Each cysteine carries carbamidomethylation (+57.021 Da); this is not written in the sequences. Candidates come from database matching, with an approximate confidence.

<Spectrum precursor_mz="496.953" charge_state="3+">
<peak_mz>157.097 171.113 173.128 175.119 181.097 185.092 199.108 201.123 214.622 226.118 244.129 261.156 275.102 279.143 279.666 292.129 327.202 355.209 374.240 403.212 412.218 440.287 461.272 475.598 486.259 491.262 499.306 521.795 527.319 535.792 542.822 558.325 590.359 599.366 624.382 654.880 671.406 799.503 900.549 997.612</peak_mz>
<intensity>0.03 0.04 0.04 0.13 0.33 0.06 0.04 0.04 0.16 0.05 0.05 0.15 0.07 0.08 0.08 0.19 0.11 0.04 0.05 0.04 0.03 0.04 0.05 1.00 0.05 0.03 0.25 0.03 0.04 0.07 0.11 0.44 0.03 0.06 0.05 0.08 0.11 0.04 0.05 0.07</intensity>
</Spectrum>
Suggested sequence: YQLSPTKLPSINK
Estimated confidence: confident
Modifications: none | Bonds covered: 10 of 12 | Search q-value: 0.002 | Protein match: Nibrin (NBN, O60934) | Observed mass: 1487.837 Da | Cleavage: one end was not made by the enzyme
Interpreted peaks: 261.156 -> y2 +NK, 374.240 -> y3 +I, 461.272 -> y4 +S, 558.325 -> y5 +P, 279.666 -> y5 2+, 671.406 -> y6 +L, 799.503 -> y7 +K, 900.549 -> y8 +T, 997.612 -> y9 +P, 499.306 -> y9 2+, 542.822 -> y10 2+ +S, 599.366 -> y11 2+ +L, 292.129 -> b2 +YQ, 244.129 -> y2-NH3, 327.202 -> y6-H2O 2+, 590.359 -> y11-H2O 2+, 654.880 -> y12-NH3 2+, 275.102 -> b2-NH3, 157.097 -> int(SP-CO), 171.113 -> int(PT-CO), 173.128 -> int(LS-CO), 181.097 -> int(PT-H2O), 185.092 -> int(SP), 199.108 -> int(PT), 201.123 -> int(LS), 412.218 -> int(PSIN), 440.287 -> int(PTKL)

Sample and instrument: Organism(s): Homo sapiens. Peptides were generated by digestion with trypsin. The peptides were measured on Orbitrap Exploris 480. The software merged each recognised isotope cluster into one peak at charge 1.